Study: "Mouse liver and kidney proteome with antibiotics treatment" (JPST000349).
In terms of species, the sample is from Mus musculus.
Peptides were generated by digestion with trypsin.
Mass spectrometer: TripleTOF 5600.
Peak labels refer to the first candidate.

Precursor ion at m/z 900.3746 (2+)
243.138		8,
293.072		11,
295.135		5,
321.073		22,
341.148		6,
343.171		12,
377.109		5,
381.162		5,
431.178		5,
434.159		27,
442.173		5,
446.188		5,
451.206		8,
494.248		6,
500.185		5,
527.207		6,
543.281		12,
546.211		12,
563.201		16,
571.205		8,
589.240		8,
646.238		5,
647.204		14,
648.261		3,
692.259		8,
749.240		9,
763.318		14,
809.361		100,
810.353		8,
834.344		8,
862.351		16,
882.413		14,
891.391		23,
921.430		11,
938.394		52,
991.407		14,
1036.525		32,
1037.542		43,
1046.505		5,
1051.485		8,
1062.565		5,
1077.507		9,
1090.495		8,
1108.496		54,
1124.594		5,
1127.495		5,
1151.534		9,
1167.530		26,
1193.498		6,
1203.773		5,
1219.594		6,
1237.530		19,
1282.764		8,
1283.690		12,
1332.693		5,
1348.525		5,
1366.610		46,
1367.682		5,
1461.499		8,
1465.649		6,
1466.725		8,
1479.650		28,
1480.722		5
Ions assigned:
y6	809.361
y7	938.394
y8	1051.485
y9	1108.496
y10	1237.530
y11	1366.610
y12	1479.650
b2	321.073
b3	434.159
b4	563.201
b7	862.351
y9-H2O	1090.495
a2	293.072
a7	834.344
Possible sequences:
* C(cam)C(cam)LEEGLEPTC(cam)FER [0.99]
Formula: C73H114N20O27S3; Intensity explained: 47%; Measured neutral mass: 1798.735 Da